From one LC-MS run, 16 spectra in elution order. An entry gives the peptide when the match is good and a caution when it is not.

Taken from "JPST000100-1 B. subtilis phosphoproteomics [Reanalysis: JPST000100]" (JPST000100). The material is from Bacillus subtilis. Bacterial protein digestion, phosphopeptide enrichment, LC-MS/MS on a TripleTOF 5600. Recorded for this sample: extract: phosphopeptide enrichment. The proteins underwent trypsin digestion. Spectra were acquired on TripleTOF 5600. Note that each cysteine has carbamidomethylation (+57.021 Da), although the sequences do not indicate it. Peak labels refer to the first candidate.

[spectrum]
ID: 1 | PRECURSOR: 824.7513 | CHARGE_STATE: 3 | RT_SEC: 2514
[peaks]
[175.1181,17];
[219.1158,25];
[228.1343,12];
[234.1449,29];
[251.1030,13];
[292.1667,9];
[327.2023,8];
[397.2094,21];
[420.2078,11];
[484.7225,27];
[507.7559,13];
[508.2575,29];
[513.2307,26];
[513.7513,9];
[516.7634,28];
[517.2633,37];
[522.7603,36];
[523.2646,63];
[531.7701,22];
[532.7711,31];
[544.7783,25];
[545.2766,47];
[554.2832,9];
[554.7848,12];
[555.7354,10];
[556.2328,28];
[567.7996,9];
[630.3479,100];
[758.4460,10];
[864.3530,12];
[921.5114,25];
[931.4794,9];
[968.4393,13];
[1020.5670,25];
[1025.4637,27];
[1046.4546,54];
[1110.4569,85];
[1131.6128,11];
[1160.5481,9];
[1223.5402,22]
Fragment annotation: a2 219.12 | y2 234.14 | internal-VQV 327.20 | internal-PIGE 397.21 | y4 420.21 | b9²⁺ 555.74 | b9²⁺ 13C 556.23 | y6 630.35 | y7 758.45 | y8 921.51 | y9 1020.57 | b9-CH4SO 1046.45 | b9 1110.46 | y10-NH3 1131.61 | b10 1223.54
Top hit: M(+15.99)VYREENGDIVQVYKPIGESK isolated at M+2 0.90
Molecular formula: C108H172N28O36S | Theoretical neutral mass: 2469.2210 Da | Intensity explained: 46% | Source protein: Surfactin synthase subunit 2 (srfAB, Q04747) | Species: Bacillus subtilis

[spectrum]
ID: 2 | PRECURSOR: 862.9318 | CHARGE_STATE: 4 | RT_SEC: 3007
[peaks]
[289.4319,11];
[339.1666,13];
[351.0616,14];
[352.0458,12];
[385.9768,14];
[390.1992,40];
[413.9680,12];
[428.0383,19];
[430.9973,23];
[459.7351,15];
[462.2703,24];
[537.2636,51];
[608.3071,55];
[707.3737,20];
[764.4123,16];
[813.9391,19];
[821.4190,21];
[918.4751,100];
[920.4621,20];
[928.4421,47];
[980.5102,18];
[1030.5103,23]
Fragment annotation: y4 390.20 | y9²⁺ 459.74 | y5 537.26 | y6 608.31 | y7 707.37 | b14²⁺ 764.41 | b15²⁺ 813.94 | y8 821.42 | y9 918.48
Top hit: GVAFAKRIETGM(+15.99)IHVNDTTINDEPNVAFGGEK isolated at M+2 0.75; or GVAFAKRIETGM(+15.99)IHVNDTTIN(+0.98)DEPNVAFGGEK isolated at M+1 0.05; or GVAFAKRIETGM(+15.99)IHVN(+0.98)DTTINDEPNVAFGGEK isolated at M+1 0.05
A deamidated peptide is hard to tell from a heavier isotope of the unmodified one.
Source protein: Benzaldehyde dehydrogenase YfmT (yfmT, O06478) | Species: Bacillus subtilis

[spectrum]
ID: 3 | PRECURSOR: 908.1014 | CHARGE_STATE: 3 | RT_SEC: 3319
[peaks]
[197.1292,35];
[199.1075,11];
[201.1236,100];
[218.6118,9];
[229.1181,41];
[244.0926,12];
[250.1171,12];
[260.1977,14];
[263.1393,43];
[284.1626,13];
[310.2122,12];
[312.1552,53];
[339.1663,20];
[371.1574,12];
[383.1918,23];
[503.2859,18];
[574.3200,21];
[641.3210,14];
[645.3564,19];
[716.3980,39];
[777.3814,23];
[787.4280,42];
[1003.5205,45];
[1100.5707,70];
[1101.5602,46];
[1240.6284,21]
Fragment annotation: internal-PV 197.13 | internal-PT 199.11 | a2 201.12 | b2 229.12 | internal-NE 244.09 | y2 260.20 | internal-PVL 310.21 | b3-H2O 312.16 | b4-H2O 383.19 | y4 503.29 | y5 574.32 | y6 645.36 | y7 716.40 | y8 787.43 | y10 1003.52 | y11 1100.57 | y13-H2O 1240.63
Top hit: DITAS(+79.97)PVLSETAPTSAPSEAAAANEIK isolated at M+1 0.25; or DITASPVLSETAPTS(+79.97)APSEAAAANEIK isolated at M+1 0.25; or DITASPVLSET(+79.97)APTSAPSEAAAANEIK isolated at M+1 0.10; or DIT(+79.97)ASPVLSETAPTSAPSEAAAANEIK isolated at M+1 0.10; or other 0.30
The peaks do not settle the modification site.

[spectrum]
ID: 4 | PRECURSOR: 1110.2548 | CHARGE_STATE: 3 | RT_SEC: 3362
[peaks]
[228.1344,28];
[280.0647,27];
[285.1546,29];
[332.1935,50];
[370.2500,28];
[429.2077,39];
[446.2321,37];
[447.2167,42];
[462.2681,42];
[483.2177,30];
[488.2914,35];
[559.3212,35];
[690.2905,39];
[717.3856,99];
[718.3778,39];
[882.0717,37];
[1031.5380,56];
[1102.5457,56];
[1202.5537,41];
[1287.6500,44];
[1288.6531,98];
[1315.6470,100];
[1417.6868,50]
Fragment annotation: internal-NI 228.13 | b3 285.15 | y3 332.19 | y4-NH3 429.21 | y4 446.23 | y5 559.32 | y7 717.39 | y10 1031.54 | b11 1202.55 | y13 1287.65 | y13 13C 1288.65 | b12 1315.65
Top hit: NVADGYAHNFLIKKGLAVEANASNISALNGQK isolated at M+1 0.55; or NVADGYAHNFLIKKGLAVEAN(+0.98)ASNISALNGQK 0.30; or other 0.15
A deamidated peptide is hard to tell from a heavier isotope of the unmodified one.
Source protein: Large ribosomal subunit protein bL9 (rplI, P37437) | Species: Bacillus subtilis

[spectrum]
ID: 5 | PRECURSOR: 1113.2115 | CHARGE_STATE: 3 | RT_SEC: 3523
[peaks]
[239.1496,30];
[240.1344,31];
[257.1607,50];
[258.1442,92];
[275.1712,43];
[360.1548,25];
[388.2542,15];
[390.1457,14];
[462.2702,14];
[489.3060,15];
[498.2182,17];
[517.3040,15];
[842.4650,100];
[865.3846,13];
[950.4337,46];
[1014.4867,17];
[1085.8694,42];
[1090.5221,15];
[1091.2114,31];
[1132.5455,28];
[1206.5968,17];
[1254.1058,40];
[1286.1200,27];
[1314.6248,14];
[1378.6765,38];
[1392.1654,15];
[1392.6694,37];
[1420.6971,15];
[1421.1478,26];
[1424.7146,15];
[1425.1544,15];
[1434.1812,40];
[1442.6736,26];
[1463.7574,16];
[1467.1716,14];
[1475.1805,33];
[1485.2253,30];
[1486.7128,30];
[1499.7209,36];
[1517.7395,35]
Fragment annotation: y2-H2O 257.16 | y2-NH3 258.14 | y2 275.17 | y3 388.25 | y4 489.31 | b16²⁺ 1014.49 | precursor-CH4SO³⁺ 1091.21 | b22²⁺ 1286.12
Top hit: EEAQRSGM(+15.99)YYVNQRWLGGTLTNFETIQK isolated at M+2 0.55; or other 0.45

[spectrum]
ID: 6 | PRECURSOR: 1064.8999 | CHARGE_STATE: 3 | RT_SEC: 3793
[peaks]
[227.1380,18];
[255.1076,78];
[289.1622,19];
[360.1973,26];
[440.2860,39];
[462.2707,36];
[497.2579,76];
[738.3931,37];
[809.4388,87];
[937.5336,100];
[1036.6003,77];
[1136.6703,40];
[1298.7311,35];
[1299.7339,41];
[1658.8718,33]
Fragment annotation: y3 289.16 | y4 360.20 | y5 497.26 | y7 738.39 | y8 809.44 | y9 937.53 | y10 1036.60 | y12 1298.73 | y12 13C 1299.73
Top hit: VAFTAEEAVESAKSLSSSVYVVKAQIHAGGR isolated at M+1 0.90
Molecular formula: C140H227N39O46 | Theoretical neutral mass: 3190.6622 Da | Intensity explained: 67% | Source protein: Succinate--CoA ligase [ADP-forming] subunit beta (sucC, P80886) | Species: Bacillus subtilis

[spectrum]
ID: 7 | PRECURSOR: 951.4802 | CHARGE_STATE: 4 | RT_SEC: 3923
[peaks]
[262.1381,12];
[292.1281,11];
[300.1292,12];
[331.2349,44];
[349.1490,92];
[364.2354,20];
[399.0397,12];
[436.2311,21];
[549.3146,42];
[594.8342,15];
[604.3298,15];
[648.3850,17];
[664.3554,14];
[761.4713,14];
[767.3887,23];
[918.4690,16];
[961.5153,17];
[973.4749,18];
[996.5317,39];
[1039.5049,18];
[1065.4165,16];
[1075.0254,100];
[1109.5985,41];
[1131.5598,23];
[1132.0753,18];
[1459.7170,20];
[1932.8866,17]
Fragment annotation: internal-YQ 292.13 | internal-ANN 300.13 | y3 331.23 | b3 349.15 | internal-IHI 364.24 | y6 604.33 | y7 767.39 | y27³⁺ 973.47 | b10 996.53 | y20²⁺ 1075.03 | b11 1109.60 | y21²⁺ 1131.56 | y27²⁺ 1459.72
Top hit: GYQVGGAIHIIANNMIGFTTESAESRSTKYASDLAK isolated at M+2 0.85; or other 0.15
Molecular formula: C165H262N46O55S | Theoretical neutral mass: 3799.8839 Da | Intensity explained: 65% | Source protein: 2-oxoglutarate dehydrogenase E1 component (odhA, P23129) | Species: Bacillus subtilis

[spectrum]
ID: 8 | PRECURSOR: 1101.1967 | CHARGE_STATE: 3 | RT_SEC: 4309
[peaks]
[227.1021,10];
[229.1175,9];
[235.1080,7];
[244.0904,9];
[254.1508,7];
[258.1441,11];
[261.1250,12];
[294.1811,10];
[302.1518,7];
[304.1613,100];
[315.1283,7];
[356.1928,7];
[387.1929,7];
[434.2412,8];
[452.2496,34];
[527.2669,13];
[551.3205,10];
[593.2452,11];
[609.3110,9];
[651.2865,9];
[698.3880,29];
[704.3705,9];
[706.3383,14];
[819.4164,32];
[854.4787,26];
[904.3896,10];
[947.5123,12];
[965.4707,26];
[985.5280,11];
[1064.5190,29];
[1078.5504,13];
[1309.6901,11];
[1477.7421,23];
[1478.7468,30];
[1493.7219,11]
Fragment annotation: y2 304.16 | b4 387.19 | y5 593.25 | y6 706.34 | y7 819.42 | y8 947.51 | y17²⁺ 1064.52 | y12 1477.74 | y12 13C 1478.75
Top hit: TLDGWYALHDFRTMDWASWKLLSSDER isolated at M+2 0.90
Molecular formula: C150H215N39O44S | Theoretical neutral mass: 3298.5506 Da | Intensity explained: 44% | Source protein: Coproheme decarboxylase (chdC, P39645) | Species: Bacillus subtilis

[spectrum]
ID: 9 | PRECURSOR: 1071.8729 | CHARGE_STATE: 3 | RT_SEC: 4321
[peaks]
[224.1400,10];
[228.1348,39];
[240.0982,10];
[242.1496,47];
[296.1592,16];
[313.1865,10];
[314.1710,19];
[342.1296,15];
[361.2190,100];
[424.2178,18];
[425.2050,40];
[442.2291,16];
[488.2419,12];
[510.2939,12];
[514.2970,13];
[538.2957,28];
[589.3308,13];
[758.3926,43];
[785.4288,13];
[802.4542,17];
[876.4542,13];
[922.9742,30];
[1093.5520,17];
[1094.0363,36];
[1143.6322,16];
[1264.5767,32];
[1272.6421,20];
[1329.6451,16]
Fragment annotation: b2-H2O 224.14 | b2 242.15 | b3-NH3 296.16 | b3 313.19 | internal-IAE 314.17 | internal-PED 342.13 | y3 361.22 | b4-H2O 424.22 | b4-NH3 425.21 | b4 442.23 | y5 589.33 | y13²⁺ 758.39 | y7-NH3 785.43 | y7 802.45 | y16²⁺ 922.97
Top hit: QIAELLQETPEDITDQEDLLDRGLDSVR isolated at M+2 0.75; or QIAELLQ(+0.98)ETPEDITDQEDLLDRGLDSVR isolated at M+1 0.15
A deamidated peptide is hard to tell from a heavier isotope of the unmodified one.
Source protein: Isochorismatase (dhbB, P45743) | Species: Bacillus subtilis

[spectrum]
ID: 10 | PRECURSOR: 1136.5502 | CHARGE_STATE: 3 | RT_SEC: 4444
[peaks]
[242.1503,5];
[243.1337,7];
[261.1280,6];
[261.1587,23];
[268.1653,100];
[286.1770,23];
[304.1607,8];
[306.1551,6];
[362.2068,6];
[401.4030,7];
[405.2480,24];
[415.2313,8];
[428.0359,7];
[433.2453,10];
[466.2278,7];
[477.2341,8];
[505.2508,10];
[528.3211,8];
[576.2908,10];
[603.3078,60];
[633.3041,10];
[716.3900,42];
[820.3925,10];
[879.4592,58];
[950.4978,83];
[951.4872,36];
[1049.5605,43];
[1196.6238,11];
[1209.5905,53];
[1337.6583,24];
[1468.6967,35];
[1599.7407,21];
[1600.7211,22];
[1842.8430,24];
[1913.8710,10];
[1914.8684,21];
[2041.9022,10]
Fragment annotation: internal-IQ 242.15 | internal-EL 243.13 | internal-LF 261.16 | b3-H2O 268.17 | b3 286.18 | y2 304.16 | internal-PAH 306.16 | internal-TLF 362.21 | a4 405.25 | b4-H2O 415.23 | b4 433.25 | internal-PAHAQ 505.25 | b5-H2O 528.32 | internal-PAHAQA 576.29 | y5 603.31 | y6 716.39 | y7 879.46 | y8 950.50 | y9 1049.56 | y10 1209.59 | y11 1337.66 | y12 1468.70 | y13 1599.74 | y15 1842.84 | y16 1913.87 | y16 13C 1914.87 | y17 2041.90
Top hit: ATLFIQSEVPAHAQAGWMMQCVAYIGELER isolated at M+1 0.90; or ATLFIQ(+0.98)SEVPAHAQAGWMMQCVAYIGELER 0.05
A deamidated peptide is hard to tell from a heavier isotope of the unmodified one.
Molecular formula: C151H232N40O44S3 | Theoretical neutral mass: 3405.6308 Da | Intensity explained: 86% | Source protein: Tryptophan--tRNA ligase (trpS, P21656) | Species: Bacillus subtilis

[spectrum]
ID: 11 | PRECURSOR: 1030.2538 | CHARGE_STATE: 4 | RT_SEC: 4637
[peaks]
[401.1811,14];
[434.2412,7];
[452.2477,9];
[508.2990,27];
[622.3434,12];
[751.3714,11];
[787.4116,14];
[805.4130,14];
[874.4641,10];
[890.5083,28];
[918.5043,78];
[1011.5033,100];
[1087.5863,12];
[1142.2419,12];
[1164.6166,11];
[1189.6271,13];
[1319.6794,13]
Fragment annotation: y4 508.30 | y5 622.34 | b7-H2O 787.41 | b7 805.41 | a8 890.51 | b8 918.50 | y8 1011.50 | b12-NH3 1319.68
Top hit: SRLAEFTIPAYSYVSVVELSNYLASGDGDPYENPHVR isolated at M+2 0.30; or SRLAEFTIPAYSYVSVVELSN(+0.98)YLASGDGDPYENPHVR isolated at M+1 0.30; or other 0.40
A deamidated peptide is hard to tell from a heavier isotope of the unmodified one.

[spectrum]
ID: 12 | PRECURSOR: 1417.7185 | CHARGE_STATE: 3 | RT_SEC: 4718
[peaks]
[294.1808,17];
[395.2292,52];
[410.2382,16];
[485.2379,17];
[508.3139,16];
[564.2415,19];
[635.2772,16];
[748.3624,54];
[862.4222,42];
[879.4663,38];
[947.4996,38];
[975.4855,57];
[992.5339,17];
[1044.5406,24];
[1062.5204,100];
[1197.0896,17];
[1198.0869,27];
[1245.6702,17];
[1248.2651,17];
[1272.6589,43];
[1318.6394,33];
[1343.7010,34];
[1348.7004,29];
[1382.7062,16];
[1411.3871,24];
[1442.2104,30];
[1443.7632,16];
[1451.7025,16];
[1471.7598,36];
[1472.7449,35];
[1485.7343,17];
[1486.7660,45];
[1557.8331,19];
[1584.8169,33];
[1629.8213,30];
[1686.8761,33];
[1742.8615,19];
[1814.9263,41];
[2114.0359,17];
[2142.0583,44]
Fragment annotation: y2 294.18 | y3 395.23 | internal-PLAQ 410.24 | internal-NLEQ 485.24 | y4 508.31 | b4 564.24 | b5 635.28 | b6 748.36 | a9 947.50 | b9 975.49 | b10 1062.52 | b22²⁺ 1197.09 | b12 1272.66 | b13 1343.70 | b26-NH3²⁺ 1442.21 | a14 1443.76 | b14 1471.76 | y12 1486.77 | y31-NH3²⁺ 1742.86 | b17 1814.93 | b20 2142.06
Top hit: DRYEAIGGISPLAQITEQQAHNLEQHLNEIQDEITFK isolated at M+2 0.85; or other 0.15
Molecular formula: C185H290N52O63 | Theoretical neutral mass: 4248.1087 Da | Intensity explained: 60% | Source protein: Coproporphyrin III ferrochelatase (cpfC, P32396) | Species: Bacillus subtilis

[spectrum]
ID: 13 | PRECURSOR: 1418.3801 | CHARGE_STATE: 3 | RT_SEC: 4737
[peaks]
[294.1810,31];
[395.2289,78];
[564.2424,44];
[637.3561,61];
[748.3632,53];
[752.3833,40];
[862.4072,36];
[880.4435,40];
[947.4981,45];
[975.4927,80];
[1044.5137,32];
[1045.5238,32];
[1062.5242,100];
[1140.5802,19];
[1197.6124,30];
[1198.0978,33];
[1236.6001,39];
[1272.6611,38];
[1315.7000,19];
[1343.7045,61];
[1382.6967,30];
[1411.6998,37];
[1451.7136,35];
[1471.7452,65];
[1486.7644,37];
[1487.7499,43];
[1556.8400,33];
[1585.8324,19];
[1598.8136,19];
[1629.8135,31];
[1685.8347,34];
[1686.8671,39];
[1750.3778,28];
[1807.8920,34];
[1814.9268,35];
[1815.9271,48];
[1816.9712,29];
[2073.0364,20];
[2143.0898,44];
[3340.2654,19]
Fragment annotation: y2 294.18 | y3 395.23 | b4 564.24 | y5 637.36 | b6 748.36 | y6 752.38 | b8 862.41 | y7 880.44 | a9 947.50 | b9 975.49 | b10-H2O 1044.51 | b10-H2O 13C 1045.52 | b10 1062.52 | b21²⁺ 1140.58 | b22²⁺ 1198.10 | y10 1236.60 | b12 1272.66 | a13 1315.70 | b13 1343.70 | precursor-H2O³⁺ 1411.70 | b26²⁺ 1451.71 | y12 1486.76 | b29²⁺ 1629.81 | y29-NH3²⁺ 1686.87 | b31²⁺ 1750.38 | b32²⁺ 1807.89 | b20 2143.09
Top hit: DRYEAIGGISPLAKITEEQAHN(+0.98)LEQHLNEIQDEITFK isolated at M+2 0.80; or DRYEAIGGISPLAKITEEQAHNLEQ(+0.98)HLNEIQDEITFK isolated at M+2 0.05; or other 0.15

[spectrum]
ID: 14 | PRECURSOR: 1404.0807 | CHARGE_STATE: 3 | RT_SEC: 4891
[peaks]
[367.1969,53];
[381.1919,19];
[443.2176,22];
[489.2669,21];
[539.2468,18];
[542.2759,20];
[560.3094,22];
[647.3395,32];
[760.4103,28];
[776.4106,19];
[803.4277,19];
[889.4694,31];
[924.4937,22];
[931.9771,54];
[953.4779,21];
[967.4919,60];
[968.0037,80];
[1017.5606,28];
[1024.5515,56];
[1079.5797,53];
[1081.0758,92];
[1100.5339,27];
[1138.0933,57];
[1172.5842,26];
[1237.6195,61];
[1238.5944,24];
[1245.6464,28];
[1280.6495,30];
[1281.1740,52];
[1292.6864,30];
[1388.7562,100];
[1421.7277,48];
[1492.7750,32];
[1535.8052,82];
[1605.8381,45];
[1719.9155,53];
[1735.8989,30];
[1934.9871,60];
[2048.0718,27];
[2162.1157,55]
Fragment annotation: b4 443.22 | y4 489.27 | b5 542.28 | y5 560.31 | y6 647.34 | y7 760.41 | b15²⁺ 803.43 | y8 889.47 | y17²⁺ 924.49 | b17²⁺ 931.98 | b18²⁺ 967.49 | y18²⁺ 968.00 | y9 1017.56 | y19²⁺ 1024.55 | b10 1079.58 | b20²⁺ 1081.08 | y21²⁺ 1138.09 | b22-NH3²⁺ 1172.58 | b24²⁺ 1280.65 | b12 1292.69 | y13 1388.76 | b13 1421.73 | b14 1492.78 | y14 1535.81 | b15 1605.84 | y16 1719.92 | y18 1934.99 | y19 2048.07 | y20 2162.12
Top hit: LAEEVTSLVHGREALEQAINISQALFSGNIKELSAQDVK isolated at M+2 0.50; or LAEEVTSLVHGREALEQAIN(+0.98)ISQALFSGNIKELSAQDVK isolated at M+1 0.45
A deamidated peptide is hard to tell from a heavier isotope of the unmodified one.
Source protein: Tyrosine--tRNA ligase 1 (tyrS1, P22326) | Species: Bacillus subtilis

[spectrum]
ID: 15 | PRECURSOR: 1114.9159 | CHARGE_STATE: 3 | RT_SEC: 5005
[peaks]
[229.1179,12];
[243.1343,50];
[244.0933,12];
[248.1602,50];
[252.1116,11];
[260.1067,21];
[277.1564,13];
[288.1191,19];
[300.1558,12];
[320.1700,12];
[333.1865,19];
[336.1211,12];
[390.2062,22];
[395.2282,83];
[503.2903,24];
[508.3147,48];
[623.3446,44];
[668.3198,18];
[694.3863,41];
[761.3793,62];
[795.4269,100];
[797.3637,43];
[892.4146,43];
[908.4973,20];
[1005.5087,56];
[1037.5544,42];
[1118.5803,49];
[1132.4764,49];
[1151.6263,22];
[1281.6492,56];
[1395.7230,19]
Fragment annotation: internal-ELG 300.16 | y3 333.19 | y4 390.21 | y5 503.29 | y7 761.38 | y8 892.41 | y9 1005.51 | y10 1118.58 | y11 1281.65
Top hit: TILEKAVTYIEENEEAIIYLIMEELGGTR isolated at M+2 0.45; or TILEKAVTYIEENEEAIIYLIMEEIGGTR isolated at M+2 0.45; or other 0.10
The I/L forms fit the peaks equally well.

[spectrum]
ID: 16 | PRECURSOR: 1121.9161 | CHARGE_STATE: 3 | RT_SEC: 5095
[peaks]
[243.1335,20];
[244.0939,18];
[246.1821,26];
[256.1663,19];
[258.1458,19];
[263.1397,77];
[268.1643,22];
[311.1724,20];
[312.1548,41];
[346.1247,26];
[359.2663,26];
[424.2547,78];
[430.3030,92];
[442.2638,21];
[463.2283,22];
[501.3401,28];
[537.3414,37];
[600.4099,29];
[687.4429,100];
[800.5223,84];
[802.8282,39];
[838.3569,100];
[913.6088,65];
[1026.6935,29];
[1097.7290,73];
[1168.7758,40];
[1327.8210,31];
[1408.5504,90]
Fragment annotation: internal-EN 244.09 | y2 246.18 | internal-AAI 256.17 | internal-SVA 258.15 | b3 346.12 | y3 359.27 | y4 430.30 | y5 501.34 | y6 600.41 | y7 687.44 | y8 800.52 | y9 913.61 | y10 1026.69 | y11 1097.73 | y12 1168.78 | b14 1408.55
Top hit: TEDDSENSGSSALDITAMVLSAAAIILSVAALVK isolated at M+1 0.90
Molecular formula: C143H244N36O54S | Theoretical neutral mass: 3361.7174 Da | Intensity explained: 60% | Source protein: Copper-binding protein CutI (cutI, P94431) | Species: Bacillus subtilis